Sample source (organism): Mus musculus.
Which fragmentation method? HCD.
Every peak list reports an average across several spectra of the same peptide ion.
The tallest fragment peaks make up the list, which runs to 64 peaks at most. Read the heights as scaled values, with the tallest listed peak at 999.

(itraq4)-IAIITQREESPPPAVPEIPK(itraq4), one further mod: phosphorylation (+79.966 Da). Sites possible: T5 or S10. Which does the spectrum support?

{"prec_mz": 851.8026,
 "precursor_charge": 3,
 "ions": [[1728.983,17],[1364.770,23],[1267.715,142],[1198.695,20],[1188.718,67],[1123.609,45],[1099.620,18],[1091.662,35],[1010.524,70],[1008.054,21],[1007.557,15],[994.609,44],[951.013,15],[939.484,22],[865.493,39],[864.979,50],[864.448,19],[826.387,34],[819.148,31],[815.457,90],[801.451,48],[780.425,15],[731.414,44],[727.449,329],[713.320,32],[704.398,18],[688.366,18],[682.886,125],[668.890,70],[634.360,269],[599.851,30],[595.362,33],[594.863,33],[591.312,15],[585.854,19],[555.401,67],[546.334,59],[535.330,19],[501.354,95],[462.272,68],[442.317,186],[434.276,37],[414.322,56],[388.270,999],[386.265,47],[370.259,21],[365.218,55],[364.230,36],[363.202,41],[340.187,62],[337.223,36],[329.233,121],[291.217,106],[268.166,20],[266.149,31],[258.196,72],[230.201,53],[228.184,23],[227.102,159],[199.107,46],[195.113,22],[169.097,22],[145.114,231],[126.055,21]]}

The ion evidence from b8^2 at 535.330, b9^2 at 599.851 and b9 at 1198.695 matches a modified S10 and not a modification on T5. Result: site S10, (itraq4)-IAIITQREES(ph)PPPAVPEIPK(itraq4).

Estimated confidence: high
Ions assigned: 388.270 is y2 | 727.449 is y5 | 634.360 is b10-98^2 | 145.114 is whole tag | 442.317 is b3 | 227.102 is int PE | 1267.715 is b10-98 | 682.886 is b11-98^2 | 329.233 is b2 | 291.217 is y1 | 501.354 is y3 | 815.457 is b14-98^2 | 258.196 is b1 | 462.272 is int PPPAV | 1188.718 is y10 | 555.401 is b4 | 340.187 is int PEI | 546.334 is y9^2 | 414.322 is a3 | 365.218 is int PPAV | 230.201 is a1 | 199.107 is int PE-28 | 731.414 is b12-98^2 | 994.609 is y8 | 363.202 is int PPPA | 364.230 is y5^2 | 1091.662 is y9 | 595.362 is y10^2 isotope | 594.863 is y10^2 | 266.149 is int PPA | 819.148 is parent-98^3 | 599.851 is b9^2 | 1364.770 is b11-98 | 195.113 is int PP | 169.097 is int PA | 370.259 is y2-18 | 1008.054 is y17-98^2 isotope | 1198.695 is b9 | 268.166 is int PAV | 585.854 is y10-18^2 | 535.330 is b8^2 | 864.448 is b14^2 | 1099.620 is y19-98^2 | 1728.983 is b15-98 | 591.312 is int PPAVPE | 1007.557 is y17-98^2 | 951.013 is y16-98^2